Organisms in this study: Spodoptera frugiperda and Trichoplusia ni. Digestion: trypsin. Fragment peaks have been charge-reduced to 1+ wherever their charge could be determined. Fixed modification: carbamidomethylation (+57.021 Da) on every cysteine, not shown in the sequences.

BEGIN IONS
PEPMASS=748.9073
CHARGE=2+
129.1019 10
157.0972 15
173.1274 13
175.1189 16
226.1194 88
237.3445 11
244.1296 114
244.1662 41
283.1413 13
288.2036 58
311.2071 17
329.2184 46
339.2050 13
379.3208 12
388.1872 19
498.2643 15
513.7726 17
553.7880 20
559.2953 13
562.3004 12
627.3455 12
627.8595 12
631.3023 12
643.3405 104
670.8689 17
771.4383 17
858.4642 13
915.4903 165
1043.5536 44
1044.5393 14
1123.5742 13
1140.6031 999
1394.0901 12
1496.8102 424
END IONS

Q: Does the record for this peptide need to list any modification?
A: The answer is no.

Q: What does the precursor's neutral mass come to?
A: 1495.800 Da; that is (m/z − 1.00728) times 2.

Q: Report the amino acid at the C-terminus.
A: Arginine (R)

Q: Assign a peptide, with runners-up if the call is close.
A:
1) VGSLPQGSKPEELR, very high

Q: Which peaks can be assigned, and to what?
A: 175.1189 (y1); 288.2036 (y2); 643.3405 (y5); 771.4383 (y6); 858.4642 (y7); 915.4903 (y8); 1043.5536 (y9); 1140.6031 (y10); 627.3455 (y11^2); 670.8689 (y12^2); 157.0972 (b2); 244.1296 (b3); 1123.5742 (y10-NH3); 226.1194 (b3-H2O); 339.2050 (b4-H2O); 129.1019 (a2); 1496.8102 (precursor); 283.1413 (PQG internal); 498.2643 (PQGSK internal)

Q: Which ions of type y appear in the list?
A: y1, y2, y5, y6, y7, y8, y9, y10, y11 and y12.

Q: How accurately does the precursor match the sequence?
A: Theoretical m/z = 748.9070, thus error = +0.4 ppm.